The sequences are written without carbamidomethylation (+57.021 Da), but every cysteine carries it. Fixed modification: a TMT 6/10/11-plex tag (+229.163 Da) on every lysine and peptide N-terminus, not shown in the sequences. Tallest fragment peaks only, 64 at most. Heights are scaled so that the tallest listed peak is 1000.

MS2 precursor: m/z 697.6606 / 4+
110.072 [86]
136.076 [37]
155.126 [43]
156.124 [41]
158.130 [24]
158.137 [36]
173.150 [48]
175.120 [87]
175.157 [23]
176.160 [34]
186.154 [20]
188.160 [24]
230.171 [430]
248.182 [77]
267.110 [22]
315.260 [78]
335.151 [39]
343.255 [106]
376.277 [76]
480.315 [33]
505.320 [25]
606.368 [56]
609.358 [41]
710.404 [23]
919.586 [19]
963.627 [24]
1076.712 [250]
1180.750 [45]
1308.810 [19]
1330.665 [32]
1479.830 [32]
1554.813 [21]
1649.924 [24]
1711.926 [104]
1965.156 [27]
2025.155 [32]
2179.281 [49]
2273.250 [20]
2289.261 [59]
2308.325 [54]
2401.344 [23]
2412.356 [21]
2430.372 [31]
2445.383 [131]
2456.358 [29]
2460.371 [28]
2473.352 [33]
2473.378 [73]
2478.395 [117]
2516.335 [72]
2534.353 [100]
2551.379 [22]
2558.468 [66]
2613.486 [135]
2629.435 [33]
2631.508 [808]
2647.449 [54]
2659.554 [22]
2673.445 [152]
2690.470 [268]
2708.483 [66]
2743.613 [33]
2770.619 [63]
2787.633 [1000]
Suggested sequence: LHETLKQCQDLKTEK (99%)
PTMs: only the fixed ones
Molecular formula: C111[13C]16H215N27[15N]4O35S
Theoretical neutral mass: 2786.6136 Da
Matched intensity: 48%
Backbone bonds with an ion: 12 of 14
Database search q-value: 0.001
From protein: Nuclear mitotic apparatus protein 1 (NUMA1, Q14980)
Location: 292-306
Observed mass: 2786.613 Da
Annotated peaks:
- y1, 376.277
- y2, 505.320
- y3, 606.368
- y4, 963.627
- y5, 1076.712
- y8, 1479.830
- y10, 1965.156
- y12, 2179.281
- y13, 2308.325
- y14, 2445.383
- b1, 343.255
- b2, 480.315
- b3, 609.358
- b4, 710.404
- b6, 1180.750
- b7, 1308.810
- b10, 1711.926
- b14, 2412.356
- a1, 315.260
- p, 2787.633
- imm(H), 110.072
- cleaved tag, 230.171

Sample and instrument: Species of origin: Homo sapiens. Sample conditions: strain: iPSC line with NKX2-1 GFP and SFTPC tdTomato reporters; material: iPSC-derived alveolar epithelial type 2 cells; genotype: doxycycline-inducible KRAS G12D in AAVS1; extract: whole proteome; tmt mix: doxycycline vs vehicle. Protein cleavage by trypsin. Mass spectrometer: Q Exactive HF-X. The peak lists were processed by MaxQuant, which moves fragments of known charge to their 1+ m/z.